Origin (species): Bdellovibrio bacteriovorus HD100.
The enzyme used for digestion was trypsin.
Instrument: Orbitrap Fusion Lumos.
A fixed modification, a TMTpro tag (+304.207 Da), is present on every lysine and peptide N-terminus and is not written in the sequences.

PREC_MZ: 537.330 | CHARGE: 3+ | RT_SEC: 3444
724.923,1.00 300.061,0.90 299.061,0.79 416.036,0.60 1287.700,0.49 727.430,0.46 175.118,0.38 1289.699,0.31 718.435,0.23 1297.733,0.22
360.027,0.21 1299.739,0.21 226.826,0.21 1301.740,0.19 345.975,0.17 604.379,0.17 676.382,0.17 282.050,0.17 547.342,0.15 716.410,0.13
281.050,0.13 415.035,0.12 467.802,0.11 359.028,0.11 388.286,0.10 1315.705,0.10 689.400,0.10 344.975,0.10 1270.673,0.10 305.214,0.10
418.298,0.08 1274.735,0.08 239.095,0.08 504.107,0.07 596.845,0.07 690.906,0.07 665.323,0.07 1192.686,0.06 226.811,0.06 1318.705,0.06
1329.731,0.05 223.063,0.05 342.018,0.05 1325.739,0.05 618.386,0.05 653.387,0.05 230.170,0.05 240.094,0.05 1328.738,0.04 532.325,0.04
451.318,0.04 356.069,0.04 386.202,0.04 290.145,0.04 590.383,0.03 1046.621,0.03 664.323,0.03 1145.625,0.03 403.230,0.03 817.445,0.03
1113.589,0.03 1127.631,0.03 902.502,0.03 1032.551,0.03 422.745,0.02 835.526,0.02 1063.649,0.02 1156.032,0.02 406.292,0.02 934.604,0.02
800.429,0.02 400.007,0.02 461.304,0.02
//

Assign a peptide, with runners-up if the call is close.
* LEEVKLDR (very high)

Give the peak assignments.
- y1, 175.118
- b7(2+), 718.435
- b5(2+), 604.379
- b3, 676.382
- b2, 547.342
- y5(2+), 467.802
- tag ion, 305.214
- b1, 418.298
- y7(2+), 596.845
- y7, 1192.686
- y6(2+), 532.325
- y3-NH3, 386.202
- y2, 290.145
- y6-NH3, 1046.621
- y3, 403.230
- y4, 835.526
- y6, 1063.649
- y5, 934.604

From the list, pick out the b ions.
b1, b2, b3, b5 and b7.